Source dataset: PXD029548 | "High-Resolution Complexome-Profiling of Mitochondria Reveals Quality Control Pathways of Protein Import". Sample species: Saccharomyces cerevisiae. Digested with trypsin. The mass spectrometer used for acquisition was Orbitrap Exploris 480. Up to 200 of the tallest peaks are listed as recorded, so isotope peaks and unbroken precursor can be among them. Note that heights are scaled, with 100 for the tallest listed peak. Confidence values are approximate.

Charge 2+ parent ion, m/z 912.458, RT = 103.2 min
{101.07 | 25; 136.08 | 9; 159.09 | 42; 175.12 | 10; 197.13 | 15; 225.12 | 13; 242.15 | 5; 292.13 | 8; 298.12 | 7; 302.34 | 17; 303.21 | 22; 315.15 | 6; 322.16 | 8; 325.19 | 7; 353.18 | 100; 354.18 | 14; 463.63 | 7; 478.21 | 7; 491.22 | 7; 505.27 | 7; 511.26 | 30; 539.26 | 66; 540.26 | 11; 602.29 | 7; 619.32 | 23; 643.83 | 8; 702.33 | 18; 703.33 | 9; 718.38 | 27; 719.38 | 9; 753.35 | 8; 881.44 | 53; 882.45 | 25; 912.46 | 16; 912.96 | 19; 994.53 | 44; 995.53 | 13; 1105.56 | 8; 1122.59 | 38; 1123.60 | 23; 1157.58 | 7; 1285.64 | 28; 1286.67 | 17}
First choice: [-17.0265]-QIQWYQLYVNSDRK
Confidence: 99%
Other contenders: -
PTMs: cyclisation to pyroglutamate on the N-terminus | Molecular formula: C84H122N22O24 | Theoretical neutral mass: 1822.9002 Da | Matched intensity: 85% | Backbone bonds with an ion: 10 of 13 | Protein: L-lactate dehydrogenase (cytochrome) (CYB2, P00175) | Organism: Saccharomyces cerevisiae
Matched peaks: b3+ (353.18); b4+ (539.26); y7+ (881.44); y8+ (994.53); imm. W (159.09); y9+ (1122.59); y10+ (1285.64); y6+ (718.38); imm. Q (101.07); y7+ M+1 (882.45); y5+ (619.32); y9+ M+1 (1123.60); y2+ (303.21); p++ M+1 (912.96); b5+ (702.33); p++ (912.46); a2+ (197.13); b3+ M+1 (354.18); y8+ M+1 (995.53); b2+ (225.12); b4+ M+1 (540.26); y6+ M+1 (719.38); b5+ M+1 (703.33); imm. Y (136.08); y9-NH3+ (1105.56); internal-YQ (292.13); y4+ (505.27); a3+ (325.19); y5-NH3+ (602.29); internal-QWY (478.21); internal-QW (315.15); internal-IQ (242.15)